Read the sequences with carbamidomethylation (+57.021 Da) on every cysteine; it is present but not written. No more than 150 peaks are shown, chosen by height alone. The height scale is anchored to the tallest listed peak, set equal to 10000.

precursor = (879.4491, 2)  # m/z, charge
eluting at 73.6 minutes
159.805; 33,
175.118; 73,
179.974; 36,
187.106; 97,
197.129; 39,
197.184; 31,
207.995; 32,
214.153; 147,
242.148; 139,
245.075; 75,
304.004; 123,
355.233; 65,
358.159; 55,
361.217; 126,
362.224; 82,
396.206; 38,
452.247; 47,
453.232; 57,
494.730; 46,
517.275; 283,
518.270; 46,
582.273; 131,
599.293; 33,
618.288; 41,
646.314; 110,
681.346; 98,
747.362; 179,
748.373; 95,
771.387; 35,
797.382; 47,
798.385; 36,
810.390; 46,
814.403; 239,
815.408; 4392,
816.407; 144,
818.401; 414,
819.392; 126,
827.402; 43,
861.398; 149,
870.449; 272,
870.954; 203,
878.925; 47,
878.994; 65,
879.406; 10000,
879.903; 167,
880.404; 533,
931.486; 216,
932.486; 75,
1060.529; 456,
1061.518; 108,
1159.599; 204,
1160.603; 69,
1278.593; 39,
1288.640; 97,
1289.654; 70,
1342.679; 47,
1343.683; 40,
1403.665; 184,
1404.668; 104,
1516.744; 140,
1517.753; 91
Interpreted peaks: 815.408 -> y15++ | 1060.529 -> y10 | 818.401 -> y8 | 517.275 -> y5 | 870.449 -> prec-H2O++ | 931.486 -> y9 | 1159.599 -> y11 | 870.954 -> prec-H2O++ 13C | 1403.665 -> y13 | 747.362 -> y7 | 214.153 -> a2 | 1516.744 -> y14 | 242.148 -> b2 | 582.273 -> b5-NH3 | 646.314 -> y6 | 1404.668 -> y13 13C | 681.346 -> b6-NH3 | 1288.640 -> y12 | 1517.753 -> y14 13C | 932.486 -> y9 13C | 245.075 -> int DE | 175.118 -> y1 | 1289.654 -> y12 13C | 1160.603 -> y11 13C | 355.233 -> b3 | 453.232 -> b4-NH3 | 358.159 -> int LDE | 452.247 -> b4-H2O | 810.390 -> b7-NH3 | 827.402 -> b7 | 599.293 -> b5
Proposed peptides:
* QLLDEVEIATEPTGSR (99%)
Modifications: none
Elemental formula: C74H124N20O29
Monoisotopic mass: 1756.8843 Da
Mass error: -0.4 ppm
Intensity explained: 40%
Taxon: Bos taurus
Order not shown by the fragments: P12-S15

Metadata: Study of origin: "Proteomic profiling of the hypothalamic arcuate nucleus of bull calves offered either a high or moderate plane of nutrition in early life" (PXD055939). Organism of origin: Bos taurus. The sample: material: hypothalamic arcuate nucleus. Proteins were proteolysed with trypsin. Setup: Q Exactive HF, HCD.